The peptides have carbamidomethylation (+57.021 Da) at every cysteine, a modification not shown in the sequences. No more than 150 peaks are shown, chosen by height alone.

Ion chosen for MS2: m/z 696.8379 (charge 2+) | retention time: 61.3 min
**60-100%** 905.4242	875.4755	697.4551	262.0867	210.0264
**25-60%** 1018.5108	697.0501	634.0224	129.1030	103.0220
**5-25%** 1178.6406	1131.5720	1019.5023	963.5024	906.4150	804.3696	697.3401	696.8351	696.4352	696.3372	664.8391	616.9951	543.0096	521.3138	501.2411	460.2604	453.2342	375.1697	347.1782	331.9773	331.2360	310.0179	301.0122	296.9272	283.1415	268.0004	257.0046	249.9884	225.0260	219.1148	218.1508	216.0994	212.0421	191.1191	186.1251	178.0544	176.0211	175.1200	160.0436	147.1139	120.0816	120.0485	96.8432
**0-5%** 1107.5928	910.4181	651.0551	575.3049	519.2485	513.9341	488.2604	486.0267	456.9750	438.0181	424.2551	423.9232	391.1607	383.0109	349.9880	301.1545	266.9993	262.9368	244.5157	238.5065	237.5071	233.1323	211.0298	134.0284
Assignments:
mz,ion
147.1139,y1 +K
218.1508,y2 +A
331.2360,y3 +L
575.3049,y5 +ED
804.3696,y7 +ND
905.4242,y8 +T
1018.5108,y9 +L
262.0867,b3 +GGM[Oxidation]
375.1697,b4 +I
488.2604,b5 +L
129.1030,y1-H2O
501.2411,y9-NH3 2+
424.2551,b5-CH4SO
347.1782,a4
460.2604,a5
664.8391,precursor-CH4SO 2+
696.8351,precursor 2+
Rank 1: GGM[Oxidation]ILTNDEDLAK, 50%; or GGM[Oxidation]ILTNDEDIAK, 50%

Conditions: The enzyme used for digestion was trypsin. Analysis was carried out on Q Exactive.